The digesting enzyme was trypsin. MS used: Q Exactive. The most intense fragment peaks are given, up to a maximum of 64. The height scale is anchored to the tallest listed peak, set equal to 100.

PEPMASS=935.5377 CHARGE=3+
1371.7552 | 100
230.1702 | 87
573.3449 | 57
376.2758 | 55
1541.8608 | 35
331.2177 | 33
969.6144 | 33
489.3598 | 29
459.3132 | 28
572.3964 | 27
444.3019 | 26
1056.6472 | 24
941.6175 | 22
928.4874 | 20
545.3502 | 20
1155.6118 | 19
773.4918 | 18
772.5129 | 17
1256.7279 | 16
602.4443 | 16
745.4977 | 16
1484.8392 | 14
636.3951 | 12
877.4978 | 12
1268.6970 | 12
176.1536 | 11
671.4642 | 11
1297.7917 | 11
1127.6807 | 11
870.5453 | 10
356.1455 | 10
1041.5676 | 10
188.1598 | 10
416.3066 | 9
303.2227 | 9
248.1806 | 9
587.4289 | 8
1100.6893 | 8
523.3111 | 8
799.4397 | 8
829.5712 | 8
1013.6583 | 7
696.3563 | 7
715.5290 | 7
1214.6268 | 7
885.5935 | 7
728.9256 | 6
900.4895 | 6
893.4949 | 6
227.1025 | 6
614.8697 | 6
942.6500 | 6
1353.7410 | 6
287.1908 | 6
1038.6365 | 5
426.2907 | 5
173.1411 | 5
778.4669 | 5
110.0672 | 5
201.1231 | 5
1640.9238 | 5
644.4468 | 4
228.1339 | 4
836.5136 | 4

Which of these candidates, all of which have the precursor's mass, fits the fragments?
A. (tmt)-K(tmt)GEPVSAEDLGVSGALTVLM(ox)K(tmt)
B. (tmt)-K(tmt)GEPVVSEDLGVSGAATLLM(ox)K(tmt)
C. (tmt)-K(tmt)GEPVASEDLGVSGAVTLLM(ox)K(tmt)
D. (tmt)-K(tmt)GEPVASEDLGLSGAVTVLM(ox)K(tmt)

A
Matched b and y ion counts: 16 for A, 8 for B, 14 for C and 14 for D.

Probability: 99%
Matched peaks: 376.28 -> y1+, 523.31 -> y2+, 636.40 -> y3+, 836.51 -> y5+, 587.43 -> b1+, 644.45 -> b2+, 773.49 -> b3+, 870.55 -> b4+, 969.61 -> b5+, 1056.65 -> b6+, 1127.68 -> b7+, 1256.73 -> b8+, 1371.76 -> b9+, 1484.84 -> b10+, 1541.86 -> b11+, 1640.92 -> b12+, 459.31 -> y2-CH4SO+, 572.40 -> y3-CH4SO+, 671.46 -> y4-CH4SO+, 772.51 -> y5-CH4SO+, 885.59 -> y6-CH4SO+, 1013.66 -> y8-CH4SO+, 1100.69 -> y9-CH4SO+, 1038.64 -> b6-H2O+, 1353.74 -> b9-H2O+, 745.50 -> a3+, 941.62 -> a5+, 230.17 -> whole tag